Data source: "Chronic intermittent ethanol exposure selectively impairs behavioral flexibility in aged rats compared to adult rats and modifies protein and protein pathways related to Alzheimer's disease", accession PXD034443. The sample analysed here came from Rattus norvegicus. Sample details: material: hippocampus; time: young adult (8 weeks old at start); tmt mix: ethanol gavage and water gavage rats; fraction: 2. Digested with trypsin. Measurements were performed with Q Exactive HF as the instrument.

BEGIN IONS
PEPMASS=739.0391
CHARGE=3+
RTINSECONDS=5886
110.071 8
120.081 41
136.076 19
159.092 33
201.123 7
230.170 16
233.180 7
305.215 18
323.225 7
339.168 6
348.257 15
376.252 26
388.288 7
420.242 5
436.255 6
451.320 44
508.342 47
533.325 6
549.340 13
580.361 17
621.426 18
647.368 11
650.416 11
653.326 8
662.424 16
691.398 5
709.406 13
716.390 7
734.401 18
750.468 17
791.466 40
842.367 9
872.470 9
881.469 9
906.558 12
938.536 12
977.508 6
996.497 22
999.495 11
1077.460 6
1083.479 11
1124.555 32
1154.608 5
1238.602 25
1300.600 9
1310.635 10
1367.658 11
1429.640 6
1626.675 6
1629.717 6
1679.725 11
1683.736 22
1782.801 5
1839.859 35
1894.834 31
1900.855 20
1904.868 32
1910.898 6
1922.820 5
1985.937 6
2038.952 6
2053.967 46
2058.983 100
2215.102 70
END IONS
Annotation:
| m/z | ion |
|---|---|
| 136.076 | Y immonium |
| 159.092 | W immonium |
| 305.215 | tag ion |
| 348.257 | a1 |
| 376.252 | b1 |
| 451.320 | y1 |
| 977.508 | y5 |
| 1238.602 | b8 |
| 1300.600 | y7 |
| 1429.640 | y8 |
| 1629.717 | y10 |
| 1839.859 | y12 |
| 2215.102 | parent |
Putative peptide: [+304.2071]-APLAEEWDYMTMK[+304.2071] plus a sodium ion in place of a proton (+21.982 Da), site not determined, 90%
Source protein: Amine oxidase [flavin-containing] B (Maob, P19643); Location: 137-149